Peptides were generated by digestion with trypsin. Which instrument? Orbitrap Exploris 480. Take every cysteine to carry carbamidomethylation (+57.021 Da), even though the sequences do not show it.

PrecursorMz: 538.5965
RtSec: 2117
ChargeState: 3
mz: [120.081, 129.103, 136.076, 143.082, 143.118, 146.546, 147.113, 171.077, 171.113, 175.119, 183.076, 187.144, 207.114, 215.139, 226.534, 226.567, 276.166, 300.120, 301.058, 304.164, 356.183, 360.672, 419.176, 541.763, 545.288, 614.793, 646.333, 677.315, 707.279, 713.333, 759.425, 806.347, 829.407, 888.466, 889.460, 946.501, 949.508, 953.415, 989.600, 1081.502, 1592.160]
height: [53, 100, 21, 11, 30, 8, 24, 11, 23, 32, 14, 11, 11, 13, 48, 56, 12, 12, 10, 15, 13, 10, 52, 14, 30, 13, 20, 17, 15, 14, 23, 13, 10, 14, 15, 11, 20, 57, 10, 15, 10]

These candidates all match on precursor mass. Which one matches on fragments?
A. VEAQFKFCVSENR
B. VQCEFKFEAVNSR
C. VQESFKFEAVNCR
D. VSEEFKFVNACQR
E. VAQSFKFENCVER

Result: E, VAQSFKFENCVER. Matched fragment ions of the b and y series: 1 for A, 1 for B, 1 for C, 1 for D and 7 for E.

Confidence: 99%
What each peak is: [(120.08, "Imm-F"), (143.12, "a2+"), (171.11, "b2+"), (175.12, "y1+"), (304.16, "y2+"), (614.79, "y9++"), (713.33, "y11-H2O++"), (806.35, "y6+"), (953.42, "y7+"), (1081.50, "y8+")]